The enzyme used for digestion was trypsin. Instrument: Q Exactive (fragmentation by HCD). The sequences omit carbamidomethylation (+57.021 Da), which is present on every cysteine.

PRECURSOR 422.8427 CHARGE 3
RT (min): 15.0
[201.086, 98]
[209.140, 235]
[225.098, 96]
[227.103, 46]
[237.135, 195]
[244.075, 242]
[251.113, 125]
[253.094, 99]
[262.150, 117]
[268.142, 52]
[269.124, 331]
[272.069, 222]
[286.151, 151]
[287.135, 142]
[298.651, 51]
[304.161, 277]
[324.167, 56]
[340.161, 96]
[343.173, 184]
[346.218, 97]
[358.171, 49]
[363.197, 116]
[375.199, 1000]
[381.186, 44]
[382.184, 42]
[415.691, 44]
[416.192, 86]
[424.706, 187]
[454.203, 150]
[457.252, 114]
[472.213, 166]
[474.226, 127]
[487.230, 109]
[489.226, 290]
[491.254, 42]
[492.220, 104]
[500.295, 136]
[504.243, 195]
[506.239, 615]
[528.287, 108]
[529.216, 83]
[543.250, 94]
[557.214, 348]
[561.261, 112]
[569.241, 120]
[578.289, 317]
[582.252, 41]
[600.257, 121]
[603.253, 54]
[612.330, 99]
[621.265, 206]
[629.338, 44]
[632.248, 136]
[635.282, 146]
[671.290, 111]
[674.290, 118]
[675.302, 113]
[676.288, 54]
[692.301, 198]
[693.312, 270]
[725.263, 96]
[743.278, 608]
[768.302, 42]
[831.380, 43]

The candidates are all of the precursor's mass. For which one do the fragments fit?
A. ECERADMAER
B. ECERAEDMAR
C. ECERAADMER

The answer is A. Compare the matched b and y ions: 8 for A, 6 for B and 6 for C.

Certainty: strong, 90%
Peak identities:
- y2 +ER, 304.16
- y3 +A, 375.20
- y4 +M, 506.24
- y5 +D, 621.27
- y6 +A, 692.30
- y7^2 +R, 424.71
- y8^2 +E, 489.23
- y9^2 +C, 569.24
- y2-18, 286.15
- y2-17, 287.14
- y3-17, 358.17
- y5-18, 603.25
- y6-18, 674.29
- y7-17, 831.38
- y7-17^2, 416.19
- b2-18, 272.07
- b4-18, 557.21
- b6-18, 743.28
- int(AE), 201.09
- int(RAD), 343.17
- int(ERAD), 472.21
Another precursor seems to contribute: EGSVHVYSHDSQTSR, 4+, precursor 422.94. Ions: y2 262.15, y3 363.20, y4 491.25, y5 578.29, y6 693.31